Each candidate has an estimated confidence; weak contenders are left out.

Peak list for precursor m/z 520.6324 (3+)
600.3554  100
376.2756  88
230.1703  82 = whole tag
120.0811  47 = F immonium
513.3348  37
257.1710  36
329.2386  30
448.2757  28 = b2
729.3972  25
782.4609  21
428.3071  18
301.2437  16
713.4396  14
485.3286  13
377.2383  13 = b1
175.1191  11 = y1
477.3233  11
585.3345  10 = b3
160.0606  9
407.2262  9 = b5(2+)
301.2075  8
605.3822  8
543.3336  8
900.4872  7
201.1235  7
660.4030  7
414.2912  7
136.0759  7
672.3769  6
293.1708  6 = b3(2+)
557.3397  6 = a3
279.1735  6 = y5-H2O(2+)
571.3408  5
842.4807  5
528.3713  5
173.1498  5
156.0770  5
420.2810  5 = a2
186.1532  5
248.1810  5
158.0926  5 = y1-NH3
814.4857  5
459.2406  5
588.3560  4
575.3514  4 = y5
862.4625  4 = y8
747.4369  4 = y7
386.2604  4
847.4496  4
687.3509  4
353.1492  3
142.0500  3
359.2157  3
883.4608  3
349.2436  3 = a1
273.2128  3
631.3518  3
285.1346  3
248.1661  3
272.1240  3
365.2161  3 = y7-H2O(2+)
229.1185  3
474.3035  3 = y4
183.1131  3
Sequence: (tmt)-FAHLDATTVLSR
Posterior probability: 99%
Modifications: a TMT 6/10/11-plex tag on the N-terminus
Precursor error: +5.3 ppm
Explained intensity: 30%
Neutral mass: 1558.875 Da

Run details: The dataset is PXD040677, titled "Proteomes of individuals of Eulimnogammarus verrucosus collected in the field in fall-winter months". Digest: trypsin. These spectra were measured on Q Exactive HF. Peaks come from MaxQuant's processed lists, in which most multiply charged fragments are given as 1+.